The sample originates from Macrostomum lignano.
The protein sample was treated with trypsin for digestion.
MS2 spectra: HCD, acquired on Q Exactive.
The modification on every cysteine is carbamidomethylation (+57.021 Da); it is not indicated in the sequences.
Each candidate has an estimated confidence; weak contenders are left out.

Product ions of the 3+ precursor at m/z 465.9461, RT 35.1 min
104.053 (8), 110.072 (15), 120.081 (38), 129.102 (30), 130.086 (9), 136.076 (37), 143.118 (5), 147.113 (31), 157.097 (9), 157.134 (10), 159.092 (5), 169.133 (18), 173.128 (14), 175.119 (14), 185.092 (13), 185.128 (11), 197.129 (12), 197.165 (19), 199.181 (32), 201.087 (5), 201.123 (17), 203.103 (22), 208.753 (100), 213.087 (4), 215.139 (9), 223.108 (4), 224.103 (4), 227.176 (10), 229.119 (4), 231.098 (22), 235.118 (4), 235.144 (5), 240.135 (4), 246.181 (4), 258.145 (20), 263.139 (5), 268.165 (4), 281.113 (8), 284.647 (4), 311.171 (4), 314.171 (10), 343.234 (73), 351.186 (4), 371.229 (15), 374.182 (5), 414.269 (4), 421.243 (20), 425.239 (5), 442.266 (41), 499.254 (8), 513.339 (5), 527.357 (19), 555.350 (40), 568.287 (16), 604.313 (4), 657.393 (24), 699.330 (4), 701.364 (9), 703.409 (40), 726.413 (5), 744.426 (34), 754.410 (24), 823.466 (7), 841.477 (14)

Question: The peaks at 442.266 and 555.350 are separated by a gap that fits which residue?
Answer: Subtraction gives 113.084, which matches the residue mass of leucine or isoleucine (L/I) (113.084).

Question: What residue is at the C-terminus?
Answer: Lysine, symbol K.

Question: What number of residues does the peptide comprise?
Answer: 14 residues in total.

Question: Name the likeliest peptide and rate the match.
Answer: KEALLPSGSGLPVK
Assignment confidence: 0.99

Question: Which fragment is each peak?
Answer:
| m/z | ion |
|---|---|
| 129.102 | y1-H2O |
| 130.086 | y1-NH3 |
| 147.113 | y1 |
| 240.135 | b2-H2O |
| 246.181 | y2 |
| 258.145 | b2 |
| 268.165 | int(GLP) |
| 311.171 | b3-H2O |
| 314.171 | int(EAL) |
| 343.234 | y3 |
| 414.269 | a4 |
| 421.243 | y9++ |
| 425.239 | b4-NH3 |
| 442.266 | b4 |
| 499.254 | int(PSGSGL) |
| 513.339 | y5 |
| 527.357 | a5 |
| 555.350 | b5 |
| 657.393 | y7 |
| 726.413 | y8-H2O |
| 744.426 | y8 |
| 823.466 | y9-H2O |
| 841.477 | y9 |

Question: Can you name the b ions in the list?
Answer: b2, b4 and b5.